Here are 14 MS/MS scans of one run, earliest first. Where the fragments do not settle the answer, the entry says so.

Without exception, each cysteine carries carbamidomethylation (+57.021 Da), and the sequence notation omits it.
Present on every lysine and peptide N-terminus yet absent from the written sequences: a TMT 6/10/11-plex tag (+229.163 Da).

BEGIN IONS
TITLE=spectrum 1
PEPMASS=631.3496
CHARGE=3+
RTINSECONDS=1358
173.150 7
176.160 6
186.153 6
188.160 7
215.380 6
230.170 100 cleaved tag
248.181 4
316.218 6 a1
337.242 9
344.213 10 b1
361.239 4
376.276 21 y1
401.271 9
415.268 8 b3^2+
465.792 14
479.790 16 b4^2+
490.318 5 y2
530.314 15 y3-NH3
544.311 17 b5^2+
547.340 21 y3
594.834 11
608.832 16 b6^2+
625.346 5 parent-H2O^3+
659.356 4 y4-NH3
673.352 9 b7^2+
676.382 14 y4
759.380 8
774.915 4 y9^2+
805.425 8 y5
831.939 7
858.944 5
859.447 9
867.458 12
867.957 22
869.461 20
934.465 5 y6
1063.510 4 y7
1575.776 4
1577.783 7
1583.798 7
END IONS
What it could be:
- NKQEEEEGNK: 99%
Chemical formula: C71[13C]12H137N18[15N]3O28; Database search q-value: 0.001

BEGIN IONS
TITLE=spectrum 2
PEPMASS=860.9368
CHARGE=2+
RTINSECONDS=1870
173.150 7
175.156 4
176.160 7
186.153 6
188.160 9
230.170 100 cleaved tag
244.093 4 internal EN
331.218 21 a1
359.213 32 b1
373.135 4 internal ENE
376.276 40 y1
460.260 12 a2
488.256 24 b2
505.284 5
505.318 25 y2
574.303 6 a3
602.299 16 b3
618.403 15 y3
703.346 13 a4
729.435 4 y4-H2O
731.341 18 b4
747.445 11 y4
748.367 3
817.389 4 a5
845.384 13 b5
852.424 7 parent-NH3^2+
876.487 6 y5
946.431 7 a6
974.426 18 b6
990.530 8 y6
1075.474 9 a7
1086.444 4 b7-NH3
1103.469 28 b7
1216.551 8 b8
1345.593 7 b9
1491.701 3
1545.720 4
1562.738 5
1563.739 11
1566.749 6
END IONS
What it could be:
- EENENEEIEK: 99%
Chemical formula: C66[13C]8H119N15[15N]2O29; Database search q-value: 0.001

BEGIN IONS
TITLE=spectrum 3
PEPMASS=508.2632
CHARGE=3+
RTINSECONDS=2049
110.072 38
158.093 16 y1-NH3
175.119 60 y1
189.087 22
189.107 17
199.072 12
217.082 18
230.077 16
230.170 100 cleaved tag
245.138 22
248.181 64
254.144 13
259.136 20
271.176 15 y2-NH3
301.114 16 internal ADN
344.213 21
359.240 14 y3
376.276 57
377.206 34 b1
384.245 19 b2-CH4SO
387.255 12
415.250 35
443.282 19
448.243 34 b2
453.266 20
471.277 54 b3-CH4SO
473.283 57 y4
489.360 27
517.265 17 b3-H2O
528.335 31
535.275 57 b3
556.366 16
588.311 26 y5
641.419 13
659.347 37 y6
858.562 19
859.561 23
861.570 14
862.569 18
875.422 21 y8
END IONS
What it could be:
- M[Oxidation]ASISEADNAIR: 99%
Chemical formula: C59[13C]4H108N17[15N]O23S; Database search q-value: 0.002

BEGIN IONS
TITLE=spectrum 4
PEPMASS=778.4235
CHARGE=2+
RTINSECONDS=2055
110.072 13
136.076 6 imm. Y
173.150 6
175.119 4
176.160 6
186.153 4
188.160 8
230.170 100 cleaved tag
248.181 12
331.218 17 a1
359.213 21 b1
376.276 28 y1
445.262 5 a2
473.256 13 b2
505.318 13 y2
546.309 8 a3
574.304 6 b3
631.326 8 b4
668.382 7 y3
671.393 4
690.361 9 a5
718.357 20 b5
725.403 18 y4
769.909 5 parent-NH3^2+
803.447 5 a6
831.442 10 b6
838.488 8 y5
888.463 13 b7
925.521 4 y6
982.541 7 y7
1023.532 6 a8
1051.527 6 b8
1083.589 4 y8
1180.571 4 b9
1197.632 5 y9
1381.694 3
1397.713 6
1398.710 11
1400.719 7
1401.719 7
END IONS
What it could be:
- ENTGSLGYEK: 99%
Chemical formula: C62[13C]8H112N14[15N]2O23; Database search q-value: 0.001

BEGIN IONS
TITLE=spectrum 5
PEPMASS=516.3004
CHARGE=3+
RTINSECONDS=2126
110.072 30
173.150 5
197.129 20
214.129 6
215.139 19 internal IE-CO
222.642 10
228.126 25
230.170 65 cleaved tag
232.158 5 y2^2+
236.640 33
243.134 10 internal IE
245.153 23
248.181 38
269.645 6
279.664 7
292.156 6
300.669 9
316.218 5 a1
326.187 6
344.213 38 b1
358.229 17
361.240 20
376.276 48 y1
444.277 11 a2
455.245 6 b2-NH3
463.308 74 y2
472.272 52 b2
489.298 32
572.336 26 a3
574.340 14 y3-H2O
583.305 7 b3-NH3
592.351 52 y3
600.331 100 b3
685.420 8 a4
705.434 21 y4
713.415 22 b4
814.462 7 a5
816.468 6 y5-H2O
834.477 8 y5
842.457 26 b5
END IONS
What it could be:
- NQQIEIESK: 99%
Chemical formula: C61[13C]8H117N15[15N]2O22; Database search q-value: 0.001

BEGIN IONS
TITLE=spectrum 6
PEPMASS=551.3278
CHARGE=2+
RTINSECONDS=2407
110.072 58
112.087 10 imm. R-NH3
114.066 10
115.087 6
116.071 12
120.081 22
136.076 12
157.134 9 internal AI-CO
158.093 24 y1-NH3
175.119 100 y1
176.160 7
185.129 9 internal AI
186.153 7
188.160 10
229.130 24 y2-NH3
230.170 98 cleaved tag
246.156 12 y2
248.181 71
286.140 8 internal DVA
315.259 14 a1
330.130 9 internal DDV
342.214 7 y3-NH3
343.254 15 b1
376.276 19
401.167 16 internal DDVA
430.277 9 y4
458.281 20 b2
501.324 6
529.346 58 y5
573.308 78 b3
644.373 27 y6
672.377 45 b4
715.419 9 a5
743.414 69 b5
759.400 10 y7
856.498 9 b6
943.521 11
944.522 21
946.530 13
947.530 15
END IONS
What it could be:
- IDDVAIAR: 99%
Chemical formula: C45[13C]4H85N12[15N]O15; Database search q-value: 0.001

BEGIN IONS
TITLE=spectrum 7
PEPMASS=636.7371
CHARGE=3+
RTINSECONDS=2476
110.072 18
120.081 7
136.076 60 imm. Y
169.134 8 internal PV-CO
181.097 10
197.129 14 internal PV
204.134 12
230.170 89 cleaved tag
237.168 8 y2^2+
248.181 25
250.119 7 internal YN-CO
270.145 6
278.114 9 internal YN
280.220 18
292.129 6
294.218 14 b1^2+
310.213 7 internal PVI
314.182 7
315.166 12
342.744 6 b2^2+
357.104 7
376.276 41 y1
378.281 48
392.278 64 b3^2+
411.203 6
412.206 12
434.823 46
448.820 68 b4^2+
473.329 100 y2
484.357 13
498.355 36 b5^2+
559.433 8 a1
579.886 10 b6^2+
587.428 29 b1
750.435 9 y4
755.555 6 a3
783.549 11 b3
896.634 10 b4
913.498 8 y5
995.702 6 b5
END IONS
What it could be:
- KPVIVYNYPK: 99%
Chemical formula: C84[13C]12H153N16[15N]3O20; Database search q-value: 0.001

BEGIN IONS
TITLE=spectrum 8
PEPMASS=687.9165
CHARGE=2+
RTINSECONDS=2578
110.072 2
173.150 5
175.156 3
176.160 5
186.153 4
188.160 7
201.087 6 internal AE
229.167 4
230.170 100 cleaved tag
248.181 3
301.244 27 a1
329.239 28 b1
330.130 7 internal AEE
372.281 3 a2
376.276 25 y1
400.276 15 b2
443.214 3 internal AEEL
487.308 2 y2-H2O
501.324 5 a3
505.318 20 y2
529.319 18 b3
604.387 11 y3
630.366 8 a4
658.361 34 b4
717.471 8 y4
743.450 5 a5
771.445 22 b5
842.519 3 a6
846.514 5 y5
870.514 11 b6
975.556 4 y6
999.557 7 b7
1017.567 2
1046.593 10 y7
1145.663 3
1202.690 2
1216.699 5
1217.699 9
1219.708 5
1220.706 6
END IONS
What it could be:
- VAEELVEK: 99%
Chemical formula: C56[13C]8H109N11[15N]2O19; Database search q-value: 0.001

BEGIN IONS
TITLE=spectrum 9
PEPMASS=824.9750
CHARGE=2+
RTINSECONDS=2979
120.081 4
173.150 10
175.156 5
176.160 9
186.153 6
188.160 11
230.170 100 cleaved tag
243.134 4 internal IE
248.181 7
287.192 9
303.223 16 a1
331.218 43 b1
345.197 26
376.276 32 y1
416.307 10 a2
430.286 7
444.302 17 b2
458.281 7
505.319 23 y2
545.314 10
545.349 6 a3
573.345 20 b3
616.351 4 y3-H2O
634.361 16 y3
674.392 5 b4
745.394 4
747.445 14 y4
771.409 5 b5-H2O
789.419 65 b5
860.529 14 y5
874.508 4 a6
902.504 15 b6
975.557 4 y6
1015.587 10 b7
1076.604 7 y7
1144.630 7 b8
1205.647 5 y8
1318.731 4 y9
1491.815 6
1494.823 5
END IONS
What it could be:
- TIETDILEEK: 99%
Chemical formula: C67[13C]8H127N13[15N]2O25; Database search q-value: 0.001

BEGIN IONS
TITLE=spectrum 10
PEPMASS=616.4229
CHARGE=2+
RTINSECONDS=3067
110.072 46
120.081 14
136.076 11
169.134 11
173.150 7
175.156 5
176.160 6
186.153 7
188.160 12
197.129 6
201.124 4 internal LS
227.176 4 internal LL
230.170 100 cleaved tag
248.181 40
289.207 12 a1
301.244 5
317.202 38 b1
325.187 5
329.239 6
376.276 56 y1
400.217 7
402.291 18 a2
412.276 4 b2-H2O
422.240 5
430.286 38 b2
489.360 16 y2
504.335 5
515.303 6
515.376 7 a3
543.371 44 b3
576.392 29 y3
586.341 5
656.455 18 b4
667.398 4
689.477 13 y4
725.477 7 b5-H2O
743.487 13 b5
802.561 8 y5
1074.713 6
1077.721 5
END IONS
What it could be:
- SLLLSIK: 75%
- SILISIK: 5%
- SLIISLK: 5%
- SIIISIK: 5%

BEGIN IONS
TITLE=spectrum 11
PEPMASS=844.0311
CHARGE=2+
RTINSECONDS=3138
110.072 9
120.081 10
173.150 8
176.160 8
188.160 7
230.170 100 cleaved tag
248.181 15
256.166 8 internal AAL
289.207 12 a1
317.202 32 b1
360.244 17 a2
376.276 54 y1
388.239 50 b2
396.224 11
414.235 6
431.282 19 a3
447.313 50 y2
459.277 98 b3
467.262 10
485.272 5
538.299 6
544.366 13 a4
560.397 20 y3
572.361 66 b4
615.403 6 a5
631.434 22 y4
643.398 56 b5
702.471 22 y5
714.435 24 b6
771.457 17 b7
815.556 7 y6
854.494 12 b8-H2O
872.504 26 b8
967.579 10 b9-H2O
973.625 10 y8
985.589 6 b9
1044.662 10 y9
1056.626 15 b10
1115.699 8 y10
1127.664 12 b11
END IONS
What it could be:
- SAALAAGTIAAIAK: 99%
Chemical formula: C70[13C]8H137N17[15N]2O21; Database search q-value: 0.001

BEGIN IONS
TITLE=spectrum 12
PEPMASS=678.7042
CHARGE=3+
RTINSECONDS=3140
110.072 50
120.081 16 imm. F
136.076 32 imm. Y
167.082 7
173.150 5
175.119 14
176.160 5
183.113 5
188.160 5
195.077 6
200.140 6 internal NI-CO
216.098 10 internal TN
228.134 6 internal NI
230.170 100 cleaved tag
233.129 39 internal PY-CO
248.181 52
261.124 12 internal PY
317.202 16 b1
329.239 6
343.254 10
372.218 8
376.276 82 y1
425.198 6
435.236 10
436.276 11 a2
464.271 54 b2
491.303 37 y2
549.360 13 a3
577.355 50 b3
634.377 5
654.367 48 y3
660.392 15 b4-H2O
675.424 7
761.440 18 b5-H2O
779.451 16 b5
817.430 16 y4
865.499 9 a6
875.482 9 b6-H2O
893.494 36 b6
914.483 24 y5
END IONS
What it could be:
- SFITTNINPYYDK: 99%
Chemical formula: C89[13C]8H146N18[15N]2O27; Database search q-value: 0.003

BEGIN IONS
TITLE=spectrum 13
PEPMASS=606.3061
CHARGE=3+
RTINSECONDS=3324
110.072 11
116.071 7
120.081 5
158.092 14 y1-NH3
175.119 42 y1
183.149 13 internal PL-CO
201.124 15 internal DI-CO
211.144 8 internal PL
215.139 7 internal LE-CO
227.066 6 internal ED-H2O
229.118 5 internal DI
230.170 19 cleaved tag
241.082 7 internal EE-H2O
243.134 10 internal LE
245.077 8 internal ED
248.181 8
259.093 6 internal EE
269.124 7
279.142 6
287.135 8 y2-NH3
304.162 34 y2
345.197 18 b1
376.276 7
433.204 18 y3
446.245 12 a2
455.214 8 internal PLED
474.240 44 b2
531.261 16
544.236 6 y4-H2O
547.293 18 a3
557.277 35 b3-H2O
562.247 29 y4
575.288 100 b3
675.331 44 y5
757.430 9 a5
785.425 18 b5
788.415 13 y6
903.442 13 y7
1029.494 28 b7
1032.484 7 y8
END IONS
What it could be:
- DETPLEDIIEEER: 99%
Chemical formula: C74[13C]4H126N17[15N]O31; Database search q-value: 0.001

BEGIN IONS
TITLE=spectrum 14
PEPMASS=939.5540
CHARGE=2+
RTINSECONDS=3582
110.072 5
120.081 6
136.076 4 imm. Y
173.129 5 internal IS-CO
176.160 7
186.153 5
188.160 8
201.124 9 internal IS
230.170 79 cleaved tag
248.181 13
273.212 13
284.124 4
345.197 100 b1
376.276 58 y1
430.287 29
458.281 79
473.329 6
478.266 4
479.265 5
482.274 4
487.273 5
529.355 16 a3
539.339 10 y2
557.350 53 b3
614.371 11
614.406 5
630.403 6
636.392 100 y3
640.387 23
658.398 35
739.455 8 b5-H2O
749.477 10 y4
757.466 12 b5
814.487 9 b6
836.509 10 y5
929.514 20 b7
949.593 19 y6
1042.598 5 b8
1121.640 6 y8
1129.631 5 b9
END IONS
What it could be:
- DVISLGDLSLPYK: 95%
Chemical formula: C81[13C]8H146N16[15N]2O25; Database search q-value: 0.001

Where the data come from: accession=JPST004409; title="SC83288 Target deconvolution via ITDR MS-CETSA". Source organism: Plasmodium falciparum. Target deconvolution of the antimalarial compound SC83288 in live Plasmodium falciparum using isothermal dose-response mass spectrometry cellular thermal shift assay (ITDR-MS-CETSA). Cells were treated with a 10-point drug concentration range plus DMSO, heated at one of four temperatures (37, 50, 55, 60 °C), and the dose series was multiplexed by TMT labelling and split into 20 high-pH fractions per temperature. Conditions of this sample: run type: fraction series; material: live cells; treatment: SC83288 dose series and vehicle (DMSO); thermal challenge temperature: 37 °C; TMT channels: 10-point SC83288 concentration range and DMSO; fraction: 8. The protein sample was treated with trypsin for digestion. Fragmentation was carried out by HCD, with Q Exactive as the instrument.